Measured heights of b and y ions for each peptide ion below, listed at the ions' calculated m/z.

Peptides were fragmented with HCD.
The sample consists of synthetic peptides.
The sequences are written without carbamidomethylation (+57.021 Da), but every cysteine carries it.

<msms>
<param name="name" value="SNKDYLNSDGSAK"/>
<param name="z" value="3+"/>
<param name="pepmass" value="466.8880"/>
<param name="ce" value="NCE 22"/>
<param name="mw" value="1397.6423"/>
<mzs>147.113 202.082 218.150 282.635 304.637 305.182 330.177 339.656 361.179 362.203 396.198 418.201 445.204 461.717 477.230 519.230 564.262 599.291 608.267 656.312 678.305 721.352 791.389 835.394 954.453 1069.480</mzs>
<intensities>3 11 1 10 4 2 2 18 15 25 5 17 7 6 29 2 76 30 75 12 100 32 3 4 1 1</intensities>
<ann>"y1" "b2" "y2" "y6^2" "b5^2" "y3" "b3" "y7^2" "b6^2" "y4" "y8^2" "b7^2" "b4" "b8^2" "y5" "b9^2" "y6" "y11^2" "b5" "y12^2" "y7" "b6" "y8" "b7" "y9" "y10"</ann>
</msms>

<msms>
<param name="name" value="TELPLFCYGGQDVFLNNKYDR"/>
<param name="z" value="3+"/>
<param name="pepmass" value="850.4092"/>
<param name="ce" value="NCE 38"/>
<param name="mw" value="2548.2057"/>
<mzs>175.119 231.098 290.146 344.182 348.177 405.199 441.234 453.209 461.741 535.275 554.318 581.304 584.809 642.323 695.347 734.863 763.373 809.390 844.905 922.474 924.920 998.455 1069.542 1103.523 1138.524 1168.611 1283.638 1411.696 1468.718 1525.739 1688.803 1848.833</mzs>
<intensities>31 100 8 6 1 1 4 15 2 3 1 9 1 1 10 1 3 20 2 19 2 1 25 1 1 11 9 2 4 11 5 1</intensities>
<ann>"y1" "b2" "y2" "b3" "y5^2" "y6^2" "b4" "y3" "y7^2" "y8^2" "b5" "y4" "y9^2" "y10^2" "y5" "y12^2" "y13^2" "y6" "y14^2" "y7" "y15^2" "y16^2" "y8" "y18^2" "b10" "y9" "y10" "y11" "y12" "y13" "y14" "y15"</ann>
</msms>

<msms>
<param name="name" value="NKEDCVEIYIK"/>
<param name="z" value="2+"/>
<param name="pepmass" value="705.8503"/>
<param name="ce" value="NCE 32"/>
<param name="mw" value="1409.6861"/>
<mzs>147.113 243.145 260.197 372.188 423.260 438.182 487.215 536.344 647.245 648.829 665.387 746.314 764.455 875.356 924.486 988.440 1039.513 1151.504 1168.555 1264.588</mzs>
<intensities>100 45 83 42 81 18 20 37 8 34 21 40 7 61 28 78 63 53 77 14</intensities>
<ann>"y1" "b2" "y2" "b3" "y3" "b7^2" "b4" "y4" "b5" "y10^2" "y5" "b6" "y6" "b7" "y7" "b8" "y8" "b9" "y9" "b10"</ann>
</msms>

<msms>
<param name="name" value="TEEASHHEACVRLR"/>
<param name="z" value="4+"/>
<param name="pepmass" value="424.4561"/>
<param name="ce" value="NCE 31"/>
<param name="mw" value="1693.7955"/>
<mzs>175.119 231.098 235.139 347.519 387.724 393.205 422.216 445.895 452.245 488.909 520.775 531.923 589.304 632.820 668.339</mzs>
<intensities>13 24 27 26 26 45 23 37 43 74 100 33 16 28 19</intensities>
<ann>"y1" "b2" "y5^3" "y8^3" "y6^2" "y9^3" "y10^3" "y11^3" "y7^2" "y12^3" "y8^2" "y13^3" "y9^2" "y10^2" "y11^2"</ann>
</msms>

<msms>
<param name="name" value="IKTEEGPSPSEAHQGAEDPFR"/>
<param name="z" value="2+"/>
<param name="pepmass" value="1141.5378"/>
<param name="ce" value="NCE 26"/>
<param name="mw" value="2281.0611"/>
<mzs>175.119 242.186 419.240 472.277 534.267 601.319 658.341 663.310 791.368 812.871 841.382 842.425 905.903 919.427 970.424 1020.948 1056.486 1084.996 1127.523 1155.553 1226.590 1363.649 1440.650 1491.707 1527.682 1624.735 1681.756 1748.809 1810.799 1863.836</mzs>
<intensities>5 3 100 3 9 11 3 4 11 3 8 10 8 9 9 25 12 6 11 6 6 7 17 6 3 8 17 4 3 43</intensities>
<ann>"y1" "b2" "y3" "b4" "y4" "b5" "b6" "y5" "y7" "y15^2" "y16^2" "b8" "y17^2" "y8" "y18^2" "y19^2" "y9" "y20^2" "y10" "b11" "b12" "b13" "y13" "b14" "y14" "y15" "y16" "b17" "y17" "b18"</ann>
</msms>